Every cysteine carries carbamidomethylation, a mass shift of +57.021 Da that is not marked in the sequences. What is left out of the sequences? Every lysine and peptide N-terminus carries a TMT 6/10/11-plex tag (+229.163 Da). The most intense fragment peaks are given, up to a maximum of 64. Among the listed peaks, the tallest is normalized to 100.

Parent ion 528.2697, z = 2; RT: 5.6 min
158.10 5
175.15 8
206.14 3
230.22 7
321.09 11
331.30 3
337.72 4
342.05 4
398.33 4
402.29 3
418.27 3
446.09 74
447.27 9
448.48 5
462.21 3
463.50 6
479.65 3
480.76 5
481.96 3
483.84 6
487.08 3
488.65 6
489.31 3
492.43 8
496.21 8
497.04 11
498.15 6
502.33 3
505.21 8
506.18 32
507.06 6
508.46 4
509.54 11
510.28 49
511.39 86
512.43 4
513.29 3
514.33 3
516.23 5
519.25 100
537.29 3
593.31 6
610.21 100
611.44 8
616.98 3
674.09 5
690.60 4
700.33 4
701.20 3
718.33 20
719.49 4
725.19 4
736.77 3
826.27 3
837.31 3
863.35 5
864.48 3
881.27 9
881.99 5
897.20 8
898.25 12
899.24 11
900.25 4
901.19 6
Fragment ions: 175.15 = y1, 496.21 = y4, 610.21 = y5, 725.19 = y6, 331.30 = b1, 446.09 = b2, 718.33 = b5, 881.27 = b6, 158.10 = y1-NH3, 321.09 = y2-NH3, 593.31 = y5-NH3, 700.33 = b5-H2O, 863.35 = b6-H2O, 418.27 = a2, 519.25 = p-H2O²⁺, 447.27 = b2 iso1, 719.49 = b5 iso1
Proposed sequence: TDNGTYR, 99%
Calculated mass: 1054.5246 Da | Share of listed intensity explained: 49% | Order not fixed by the main ion series: G4-T5

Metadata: The study covers Homo sapiens and Mus musculus. Recorded for this sample: material: hippocampus; tmt channels: Ubqln2 knockout and wild type littermates mixed; method: TMT10-plex SPS-MS3, Orbitrap Fusion; fraction: 9. Cleavage enzyme: trypsin. Fragmentation used: CID. Fragment masses are of low resolution, good to about 0.5 m/z.